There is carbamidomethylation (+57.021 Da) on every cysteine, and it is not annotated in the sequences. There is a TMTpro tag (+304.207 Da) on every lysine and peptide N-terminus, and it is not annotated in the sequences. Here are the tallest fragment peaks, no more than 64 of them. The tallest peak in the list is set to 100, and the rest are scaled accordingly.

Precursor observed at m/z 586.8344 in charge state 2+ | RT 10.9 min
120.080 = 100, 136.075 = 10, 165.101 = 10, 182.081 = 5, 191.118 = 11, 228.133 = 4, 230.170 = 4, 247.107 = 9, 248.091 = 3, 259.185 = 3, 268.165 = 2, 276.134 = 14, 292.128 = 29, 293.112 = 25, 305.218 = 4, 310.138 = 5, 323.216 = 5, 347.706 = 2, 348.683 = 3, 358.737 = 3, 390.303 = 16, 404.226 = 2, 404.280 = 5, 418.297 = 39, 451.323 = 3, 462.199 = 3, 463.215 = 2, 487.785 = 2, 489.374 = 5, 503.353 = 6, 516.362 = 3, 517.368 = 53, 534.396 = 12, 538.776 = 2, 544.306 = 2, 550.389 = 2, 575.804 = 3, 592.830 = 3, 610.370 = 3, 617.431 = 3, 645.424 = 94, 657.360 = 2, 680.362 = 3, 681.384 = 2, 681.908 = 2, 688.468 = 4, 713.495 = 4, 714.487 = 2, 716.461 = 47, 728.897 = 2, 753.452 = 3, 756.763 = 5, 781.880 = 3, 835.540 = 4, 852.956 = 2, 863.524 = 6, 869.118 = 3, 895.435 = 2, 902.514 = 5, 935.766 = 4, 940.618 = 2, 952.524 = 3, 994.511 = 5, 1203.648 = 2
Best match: LVQAFQY
Confidence in the match: 98%
PTMs: only the fixed ones | Theoretical neutral mass: 1171.6562 Da | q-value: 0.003 | Precursor neutral mass: 1171.654 Da | Order taken from the database: none
What each peak is:
120.080 imm(F)
645.424 b3+
517.368 b2+
716.461 b4+
418.297 b1+
292.128 y2-H2O+
293.112 y2-NH3+
390.303 a1+
276.134 int FQ
136.075 imm(Y)
863.524 b5+
182.081 y1+
489.374 a2+
310.138 y2+
228.133 int VQ
688.468 a4+
835.540 a5+
617.431 a3+

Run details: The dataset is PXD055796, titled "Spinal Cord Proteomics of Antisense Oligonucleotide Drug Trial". Organism(s): Homo sapiens. Recorded for this sample: run type: fraction series; material: spinal cord tissue; extract: high-pH reversed-phase peptide fraction; fraction: 06. Digestion was done with trypsin. The instrument was Orbitrap Astral, and the fragmentation method was HCD.